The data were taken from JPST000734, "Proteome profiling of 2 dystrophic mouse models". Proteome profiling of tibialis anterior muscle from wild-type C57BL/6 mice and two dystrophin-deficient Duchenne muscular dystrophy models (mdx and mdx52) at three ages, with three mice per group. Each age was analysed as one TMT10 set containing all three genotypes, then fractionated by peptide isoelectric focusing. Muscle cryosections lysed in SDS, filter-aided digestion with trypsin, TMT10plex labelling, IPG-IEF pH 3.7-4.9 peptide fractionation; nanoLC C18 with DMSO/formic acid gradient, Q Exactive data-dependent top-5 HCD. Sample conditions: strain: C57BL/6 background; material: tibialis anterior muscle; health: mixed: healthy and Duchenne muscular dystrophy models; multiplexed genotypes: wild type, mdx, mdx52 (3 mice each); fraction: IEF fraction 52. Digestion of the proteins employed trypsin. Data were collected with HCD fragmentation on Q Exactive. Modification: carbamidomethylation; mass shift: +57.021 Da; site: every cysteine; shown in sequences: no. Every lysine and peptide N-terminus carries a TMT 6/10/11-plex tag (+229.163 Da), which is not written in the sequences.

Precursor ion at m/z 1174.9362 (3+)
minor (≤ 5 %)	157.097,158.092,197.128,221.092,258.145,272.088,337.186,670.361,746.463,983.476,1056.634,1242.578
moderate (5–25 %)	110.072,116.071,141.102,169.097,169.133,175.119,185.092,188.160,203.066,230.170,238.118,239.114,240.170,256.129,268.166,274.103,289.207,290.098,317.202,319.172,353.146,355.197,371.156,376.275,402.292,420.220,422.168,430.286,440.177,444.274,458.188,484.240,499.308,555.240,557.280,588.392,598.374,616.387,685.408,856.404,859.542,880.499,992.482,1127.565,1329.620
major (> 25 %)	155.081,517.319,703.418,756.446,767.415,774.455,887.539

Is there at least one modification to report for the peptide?
No.

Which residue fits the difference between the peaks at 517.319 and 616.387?
The residue mass of valine (V) is 99.068, which matches the gap of 99.068.

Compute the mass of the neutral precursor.
3521.787 Da, where the mass equals 3 times (m/z − 1.00728).

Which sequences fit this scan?
SISVSALPASDSPVPGLSEGLSDSCIPLHTSGR [0.99]

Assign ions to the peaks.
110.072 (H immonium) | 141.102 (internal PA-CO) | 155.081 (internal PG) | 157.097 (internal SP-CO) | 158.092 (y1-NH3+) | 169.097 (internal PA) | 169.133 (internal PV-CO) | 175.119 (y1+) | 185.092 (internal SP) | 197.128 (internal PV) | 203.066 (internal SD) | 230.170 (intact tag) | 238.118 (internal PAS-H2O) | 239.114 (internal HT) | 256.129 (internal PAS) | 258.145 (internal VSA) | 268.166 (internal PGL) | 272.088 (internal SDS-H2O) | 274.103 (internal ASD) | 289.207 (a1+) | 290.098 (internal SDS) | 317.202 (b1+) | 319.172 (y3+) | 355.197 (internal PGLS) | 371.156 (internal PASD) | 402.292 (a2+) | 420.220 (y4+) | 430.286 (b2+) | 458.188 (internal PASDS) | 484.240 (internal PGLSE) | 499.308 (b3-H2O+) | 517.319 (b3+) | 555.240 (internal PASDSP) | 557.280 (y5+) | 588.392 (a4+) | 598.374 (b4-H2O+) | 616.387 (b4+) | 670.361 (y6+) | 685.408 (b5-H2O+) | 703.418 (b5+) | 746.463 (a6+) | 756.446 (b6-H2O+) | 767.415 (y7+) | 774.455 (b6+) | 859.542 (a7+) | 880.499 (y8+) | 887.539 (b7+) | 983.476 (y19-NH3++) | 1127.565 (y10+) | 1242.578 (y11+) | 1329.620 (y12+)